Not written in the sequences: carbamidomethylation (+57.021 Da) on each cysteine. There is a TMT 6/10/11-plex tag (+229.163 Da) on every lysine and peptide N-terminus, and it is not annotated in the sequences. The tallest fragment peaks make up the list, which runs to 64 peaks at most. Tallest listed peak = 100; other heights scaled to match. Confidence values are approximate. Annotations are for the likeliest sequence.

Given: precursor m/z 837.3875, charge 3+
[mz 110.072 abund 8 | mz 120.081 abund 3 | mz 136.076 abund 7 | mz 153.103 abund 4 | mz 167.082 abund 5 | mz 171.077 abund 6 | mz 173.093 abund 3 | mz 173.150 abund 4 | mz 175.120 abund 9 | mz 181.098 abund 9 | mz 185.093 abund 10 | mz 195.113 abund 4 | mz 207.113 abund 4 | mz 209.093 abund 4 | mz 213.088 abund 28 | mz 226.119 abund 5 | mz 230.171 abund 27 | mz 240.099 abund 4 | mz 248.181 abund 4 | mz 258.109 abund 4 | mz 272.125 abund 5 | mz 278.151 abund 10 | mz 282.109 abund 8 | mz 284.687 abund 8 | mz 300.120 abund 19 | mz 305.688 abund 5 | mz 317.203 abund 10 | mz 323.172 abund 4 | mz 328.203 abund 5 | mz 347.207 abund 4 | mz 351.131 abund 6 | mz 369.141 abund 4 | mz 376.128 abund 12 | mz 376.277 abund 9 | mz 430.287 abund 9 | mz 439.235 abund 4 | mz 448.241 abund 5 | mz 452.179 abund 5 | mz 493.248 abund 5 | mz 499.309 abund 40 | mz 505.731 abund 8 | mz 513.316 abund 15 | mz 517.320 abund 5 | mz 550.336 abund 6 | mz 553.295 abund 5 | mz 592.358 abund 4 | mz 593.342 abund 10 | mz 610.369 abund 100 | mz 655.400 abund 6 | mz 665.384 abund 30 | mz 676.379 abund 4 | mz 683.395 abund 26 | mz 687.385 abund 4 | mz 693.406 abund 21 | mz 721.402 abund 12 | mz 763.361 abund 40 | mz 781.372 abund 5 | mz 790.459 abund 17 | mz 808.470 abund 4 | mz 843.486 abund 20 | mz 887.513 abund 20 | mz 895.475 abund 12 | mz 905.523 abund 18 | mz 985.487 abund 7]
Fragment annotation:
175.120 y1
513.316 y4
610.369 y5
305.688 y5++
985.487 y8
493.248 y8++
317.203 b1
430.287 b2
517.320 b3
781.372 b5
593.342 y5-NH3
693.406 y6-H3PO4
347.207 y6-H3PO4++
790.459 y7-H3PO4
887.513 y8-H3PO4
499.309 b3-H2O
683.395 b5-H3PO4
763.361 b5-H2O
895.475 b7-H3PO4
167.082 internal SP-H2O
173.093 internal TA
185.093 internal SP
195.113 internal PP
213.088 internal PD
226.119 internal PQ
258.109 internal AAD
282.109 internal PDS-H2O
300.120 internal PDS
323.172 internal PPQ
376.128 internal PPT(ph)
230.171 cleaved tag
Interpretation: SLSPS(ph)PDSSTAADPPT(ph)PPQLR, favoured, 70% / SLS(ph)PSPDSSTAADPPT(ph)PPQLR, outside chance, 25%

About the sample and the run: Organism(s): Mus musculus. Sample details: strain: C57BL/6J; material: pancreatic islets.